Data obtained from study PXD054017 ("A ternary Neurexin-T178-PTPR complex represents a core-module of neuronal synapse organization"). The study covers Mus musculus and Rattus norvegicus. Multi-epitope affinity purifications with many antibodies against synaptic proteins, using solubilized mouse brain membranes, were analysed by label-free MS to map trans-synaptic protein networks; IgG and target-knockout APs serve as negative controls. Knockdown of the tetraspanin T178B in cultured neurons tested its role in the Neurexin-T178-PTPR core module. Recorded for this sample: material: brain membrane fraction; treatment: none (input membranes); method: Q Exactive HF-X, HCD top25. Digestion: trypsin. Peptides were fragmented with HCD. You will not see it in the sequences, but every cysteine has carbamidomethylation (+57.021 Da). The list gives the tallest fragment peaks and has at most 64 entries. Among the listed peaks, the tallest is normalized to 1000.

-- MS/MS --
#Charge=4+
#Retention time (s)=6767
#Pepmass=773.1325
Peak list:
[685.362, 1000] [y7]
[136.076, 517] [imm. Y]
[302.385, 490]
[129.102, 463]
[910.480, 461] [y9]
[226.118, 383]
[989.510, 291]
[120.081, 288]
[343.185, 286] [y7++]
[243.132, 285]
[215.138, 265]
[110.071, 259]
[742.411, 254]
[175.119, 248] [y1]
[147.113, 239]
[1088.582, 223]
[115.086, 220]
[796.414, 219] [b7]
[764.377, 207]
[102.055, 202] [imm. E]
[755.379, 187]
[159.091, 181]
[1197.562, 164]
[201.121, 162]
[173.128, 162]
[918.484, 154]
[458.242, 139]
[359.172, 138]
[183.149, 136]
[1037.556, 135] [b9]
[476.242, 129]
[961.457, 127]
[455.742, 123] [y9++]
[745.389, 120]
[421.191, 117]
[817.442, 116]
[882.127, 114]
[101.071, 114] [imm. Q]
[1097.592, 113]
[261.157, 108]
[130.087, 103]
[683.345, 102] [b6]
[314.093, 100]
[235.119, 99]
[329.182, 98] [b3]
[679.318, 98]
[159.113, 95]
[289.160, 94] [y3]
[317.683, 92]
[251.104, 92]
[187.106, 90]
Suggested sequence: KAEPQELLQLDGYTVDYTDPQPGLEGGR - probable
Molecular formula: C135H209N35O48; Share of listed intensity explained: 34%; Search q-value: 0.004; Residues the ladder does not order: K1-E3, P4-E6, L8-Q9, L10-D19, P20-Q21, P22-E25